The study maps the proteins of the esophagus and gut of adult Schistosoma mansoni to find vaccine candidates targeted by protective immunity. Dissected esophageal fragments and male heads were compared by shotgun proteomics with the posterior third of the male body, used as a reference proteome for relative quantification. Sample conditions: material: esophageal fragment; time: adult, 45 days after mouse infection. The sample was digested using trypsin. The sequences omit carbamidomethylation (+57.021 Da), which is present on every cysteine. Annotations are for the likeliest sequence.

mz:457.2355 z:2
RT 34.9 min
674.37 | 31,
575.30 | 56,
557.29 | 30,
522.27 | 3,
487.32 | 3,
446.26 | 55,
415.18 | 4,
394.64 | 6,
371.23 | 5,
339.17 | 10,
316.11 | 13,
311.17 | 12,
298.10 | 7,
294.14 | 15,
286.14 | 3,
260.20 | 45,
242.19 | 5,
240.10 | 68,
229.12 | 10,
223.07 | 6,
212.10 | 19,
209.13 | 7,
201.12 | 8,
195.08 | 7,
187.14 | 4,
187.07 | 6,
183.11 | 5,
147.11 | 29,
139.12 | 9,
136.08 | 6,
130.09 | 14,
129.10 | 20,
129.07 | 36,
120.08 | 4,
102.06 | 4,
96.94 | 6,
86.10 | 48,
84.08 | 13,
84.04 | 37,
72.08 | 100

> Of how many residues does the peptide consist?
Peptide length = 8 residues.

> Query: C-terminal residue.
Lysine, i.e. K.

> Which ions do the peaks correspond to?
147.11: y1
260.20: y2
446.26: y4
575.30: y5
674.37: y6
240.10: b2
339.17: b3
129.10: y1-18
130.09: y1-17
242.19: y2-18
371.23: y3-18
557.29: y5-18
223.07: b2-17
84.04: a1
212.10: a2
311.17: a3
187.07: int EG
201.12: int VE-28
229.12: int VE
286.14: int VEG
298.10: int EGE-18
316.11: int EGE
415.18: int VEGE
72.08: imm. V
84.08: imm. K-17
86.10: imm. L/I
102.06: imm. E

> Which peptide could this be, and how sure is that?
* [Gln->pyro-Glu]-QQVEGELK, 99%